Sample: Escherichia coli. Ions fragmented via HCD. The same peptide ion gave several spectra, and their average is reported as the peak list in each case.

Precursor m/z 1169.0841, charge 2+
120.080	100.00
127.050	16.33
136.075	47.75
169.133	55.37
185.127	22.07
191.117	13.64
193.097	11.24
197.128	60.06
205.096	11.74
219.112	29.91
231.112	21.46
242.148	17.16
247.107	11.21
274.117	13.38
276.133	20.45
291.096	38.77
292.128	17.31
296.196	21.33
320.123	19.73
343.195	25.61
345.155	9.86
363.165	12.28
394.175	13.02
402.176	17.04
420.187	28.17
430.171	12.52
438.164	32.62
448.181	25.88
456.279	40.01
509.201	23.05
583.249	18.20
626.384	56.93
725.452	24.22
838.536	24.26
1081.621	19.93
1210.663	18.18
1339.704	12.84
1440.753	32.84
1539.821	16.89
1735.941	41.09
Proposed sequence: NGF[+0.9840]AGYPVVTEENELVGIITGR[+0.9840] 45%; else NGF[+0.9840]AGYPVVTEEN[+0.9840]ELVGIITGR 15%; else anything else 40%
The site of the modification is ambiguous.
Peak identities, taking the likeliest candidate: 120.080: imm F, 136.075: imm Y, 292.128: a3, 296.196: internal PVV, 320.123: b3, 420.187: a5, 430.171: b5-H2O, 448.181: b5